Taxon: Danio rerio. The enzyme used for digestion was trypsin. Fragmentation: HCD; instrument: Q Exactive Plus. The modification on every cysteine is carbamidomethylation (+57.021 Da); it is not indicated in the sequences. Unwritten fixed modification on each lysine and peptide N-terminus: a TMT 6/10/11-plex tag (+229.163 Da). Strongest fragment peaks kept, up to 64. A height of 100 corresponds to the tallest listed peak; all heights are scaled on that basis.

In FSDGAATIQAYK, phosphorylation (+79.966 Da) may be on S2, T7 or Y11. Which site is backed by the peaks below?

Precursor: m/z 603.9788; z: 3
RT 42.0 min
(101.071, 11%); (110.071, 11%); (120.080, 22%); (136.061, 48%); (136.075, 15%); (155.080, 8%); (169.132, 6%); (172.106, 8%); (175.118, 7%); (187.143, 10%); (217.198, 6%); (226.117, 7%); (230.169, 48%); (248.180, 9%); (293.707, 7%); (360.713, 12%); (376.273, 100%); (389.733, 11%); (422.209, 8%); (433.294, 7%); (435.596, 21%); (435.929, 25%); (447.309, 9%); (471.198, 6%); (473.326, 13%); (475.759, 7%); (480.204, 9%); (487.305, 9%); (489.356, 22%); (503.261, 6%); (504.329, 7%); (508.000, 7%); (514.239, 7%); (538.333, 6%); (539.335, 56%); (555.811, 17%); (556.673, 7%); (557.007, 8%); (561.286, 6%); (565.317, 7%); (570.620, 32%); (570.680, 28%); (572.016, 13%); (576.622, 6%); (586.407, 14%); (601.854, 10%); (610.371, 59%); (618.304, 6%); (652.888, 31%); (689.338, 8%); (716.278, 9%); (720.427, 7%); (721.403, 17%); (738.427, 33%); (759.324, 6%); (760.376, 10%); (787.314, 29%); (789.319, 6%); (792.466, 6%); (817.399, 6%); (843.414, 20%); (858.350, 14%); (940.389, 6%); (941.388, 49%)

Ion evidence (b4 at 716.278, b5 at 787.314 and b6 at 858.350) fits S2, not T7. The modification must be on S2, not on Y11, to fit y2 at 539.335, y3 at 610.371 and y4 at 738.427. The site is S2: FS(ph)DGAATIQAYK.

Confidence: 0.99
Fragment matches: 101.07 [immonium Q], 120.08 [immonium F], 136.08 [immonium Y], 230.17 [tag ion], 376.27 [y1], 539.34 [y2], 561.29 [b3-H3PO4], 610.37 [y3], 618.30 [b4-H3PO4], 689.34 [b5-H3PO4], 716.28 [b4], 721.40 [y4-NH3], 738.43 [y4], 759.32 [a5], 760.38 [b6-H3PO4], 787.31 [b5], 858.35 [b6], 941.39 [b7-H2O]